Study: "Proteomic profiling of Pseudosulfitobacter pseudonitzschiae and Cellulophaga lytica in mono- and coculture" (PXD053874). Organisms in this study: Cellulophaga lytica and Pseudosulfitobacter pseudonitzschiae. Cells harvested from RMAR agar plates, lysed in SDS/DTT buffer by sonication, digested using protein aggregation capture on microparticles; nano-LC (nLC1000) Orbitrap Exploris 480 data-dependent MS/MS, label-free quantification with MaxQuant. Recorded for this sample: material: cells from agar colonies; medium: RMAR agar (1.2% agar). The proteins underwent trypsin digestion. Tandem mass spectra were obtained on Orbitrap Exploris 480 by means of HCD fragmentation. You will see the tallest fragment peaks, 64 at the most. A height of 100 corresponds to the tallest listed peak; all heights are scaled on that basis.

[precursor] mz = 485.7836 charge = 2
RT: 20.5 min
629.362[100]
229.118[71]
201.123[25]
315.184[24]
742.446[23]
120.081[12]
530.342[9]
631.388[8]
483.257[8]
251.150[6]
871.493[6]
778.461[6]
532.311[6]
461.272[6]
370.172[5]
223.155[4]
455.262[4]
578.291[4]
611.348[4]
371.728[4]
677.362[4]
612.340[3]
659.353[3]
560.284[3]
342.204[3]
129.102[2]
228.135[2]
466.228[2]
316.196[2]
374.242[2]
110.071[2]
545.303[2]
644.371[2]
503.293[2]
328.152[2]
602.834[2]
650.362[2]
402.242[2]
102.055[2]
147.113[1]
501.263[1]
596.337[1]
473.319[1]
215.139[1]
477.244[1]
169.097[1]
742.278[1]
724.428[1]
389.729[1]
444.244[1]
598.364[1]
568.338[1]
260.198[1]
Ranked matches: {"VEIPASNLK": 0.99}
Modified residues: none
Chemical formula: C43H75N11O14
Matched intensity: 76%
Cleavages seen: 8 of 8
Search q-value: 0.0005
From protein: Small ribosomal subunit protein uS8 (rpsH, F0RF06)
Location: 24-32
Organism: Cellulophaga lytica
Cleavage: one end was not made by the enzyme
Order taken from the database: none
Peaks accounted for:
m/z 147.11: y1
m/z 260.20: y2
m/z 374.24: y3
m/z 461.27: y4
m/z 532.31: y5
m/z 629.36: y6
m/z 315.18: y6^2
m/z 742.45: y7
m/z 371.73: y7^2
m/z 871.49: y8
m/z 229.12: b2
m/z 342.20: b3
m/z 129.10: y1-H2O
m/z 444.24: y4-NH3
m/z 611.35: y6-H2O
m/z 612.34: y6-NH3
m/z 724.43: y7-H2O
m/z 201.12: a2
m/z 169.10: int(PA)
m/z 228.14: int(NL)
m/z 370.17: int(PASN)
m/z 483.26: int(PASNL)
m/z 102.06: imm E